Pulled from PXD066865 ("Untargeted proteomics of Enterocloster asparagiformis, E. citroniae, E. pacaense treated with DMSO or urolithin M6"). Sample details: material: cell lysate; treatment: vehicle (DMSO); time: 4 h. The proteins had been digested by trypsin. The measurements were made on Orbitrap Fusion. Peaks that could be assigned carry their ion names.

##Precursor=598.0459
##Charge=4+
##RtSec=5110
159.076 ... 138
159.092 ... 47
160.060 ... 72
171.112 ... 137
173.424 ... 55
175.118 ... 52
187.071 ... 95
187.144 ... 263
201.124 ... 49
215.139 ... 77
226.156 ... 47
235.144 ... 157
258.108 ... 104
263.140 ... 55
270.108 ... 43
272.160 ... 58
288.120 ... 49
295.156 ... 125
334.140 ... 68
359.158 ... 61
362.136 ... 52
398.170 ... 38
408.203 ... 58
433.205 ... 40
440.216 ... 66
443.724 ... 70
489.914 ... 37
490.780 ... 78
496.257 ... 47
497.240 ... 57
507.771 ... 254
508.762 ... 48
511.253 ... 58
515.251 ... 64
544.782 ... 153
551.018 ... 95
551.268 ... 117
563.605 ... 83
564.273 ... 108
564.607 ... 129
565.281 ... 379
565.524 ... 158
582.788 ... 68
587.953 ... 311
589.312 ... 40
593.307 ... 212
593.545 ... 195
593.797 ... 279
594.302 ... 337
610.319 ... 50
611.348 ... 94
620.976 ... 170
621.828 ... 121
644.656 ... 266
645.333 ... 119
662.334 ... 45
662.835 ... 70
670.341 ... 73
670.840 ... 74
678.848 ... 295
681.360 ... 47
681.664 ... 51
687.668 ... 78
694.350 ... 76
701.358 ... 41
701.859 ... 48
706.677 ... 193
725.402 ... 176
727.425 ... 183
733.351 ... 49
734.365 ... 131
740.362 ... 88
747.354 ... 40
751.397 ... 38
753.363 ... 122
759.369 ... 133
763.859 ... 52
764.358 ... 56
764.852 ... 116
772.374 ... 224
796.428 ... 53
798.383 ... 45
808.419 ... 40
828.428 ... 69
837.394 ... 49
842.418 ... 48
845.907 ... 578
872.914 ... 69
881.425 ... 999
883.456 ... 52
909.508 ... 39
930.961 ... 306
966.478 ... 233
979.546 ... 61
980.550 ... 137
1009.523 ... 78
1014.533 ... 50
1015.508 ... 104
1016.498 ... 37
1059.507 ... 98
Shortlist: unidentified